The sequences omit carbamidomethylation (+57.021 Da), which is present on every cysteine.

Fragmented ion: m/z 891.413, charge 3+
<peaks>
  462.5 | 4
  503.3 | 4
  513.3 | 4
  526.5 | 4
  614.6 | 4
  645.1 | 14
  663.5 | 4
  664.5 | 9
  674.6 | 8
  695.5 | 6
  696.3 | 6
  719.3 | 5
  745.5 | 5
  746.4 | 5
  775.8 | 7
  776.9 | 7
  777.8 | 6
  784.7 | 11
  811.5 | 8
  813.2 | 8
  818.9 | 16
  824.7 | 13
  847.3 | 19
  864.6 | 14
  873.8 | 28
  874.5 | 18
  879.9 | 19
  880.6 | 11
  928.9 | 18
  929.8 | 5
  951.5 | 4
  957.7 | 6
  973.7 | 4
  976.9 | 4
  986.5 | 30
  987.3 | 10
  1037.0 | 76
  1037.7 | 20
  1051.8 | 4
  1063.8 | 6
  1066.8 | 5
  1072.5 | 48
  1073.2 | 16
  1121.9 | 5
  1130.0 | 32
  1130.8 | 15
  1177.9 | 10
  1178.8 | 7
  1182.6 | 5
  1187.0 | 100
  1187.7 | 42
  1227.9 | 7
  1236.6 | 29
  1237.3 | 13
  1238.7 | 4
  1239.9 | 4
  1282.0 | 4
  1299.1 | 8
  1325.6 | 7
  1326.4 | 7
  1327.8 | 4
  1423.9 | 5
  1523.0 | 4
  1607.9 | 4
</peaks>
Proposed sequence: SNVNDATDYSSETPEGKNVWFGVR
Match confidence: 0.90
PTMs: none; Monoisotopic mass: 2671.2150 Da; Bonds covered: 10 of 23; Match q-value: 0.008; Precursor neutral mass: 2671.217 Da
Annotation: 664.5 [y5], 503.3 [y8^2+], 645.1 [y11^2+], 695.5 [y12^2+], 847.3 [y15^2+], 928.9 [y16^2+], 1037.0 [y18^2+], 1072.5 [y19^2+], 1187.0 [y21^2+], 1236.6 [y22^2+], 824.7 [y22^3+]

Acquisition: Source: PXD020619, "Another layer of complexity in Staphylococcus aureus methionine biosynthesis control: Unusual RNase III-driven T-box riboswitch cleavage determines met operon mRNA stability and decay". The sample was taken from Staphylococcus aureus subsp. aureus str. Newman. Conditions of this sample: strain: Newman; material: cells; medium: chemically defined medium without methionine; treatment: methionine addition after methionine deprivation; dose: 10 mM methionine. Enzyme: trypsin. The fragment scans are low resolution (about ±0.5 m/z).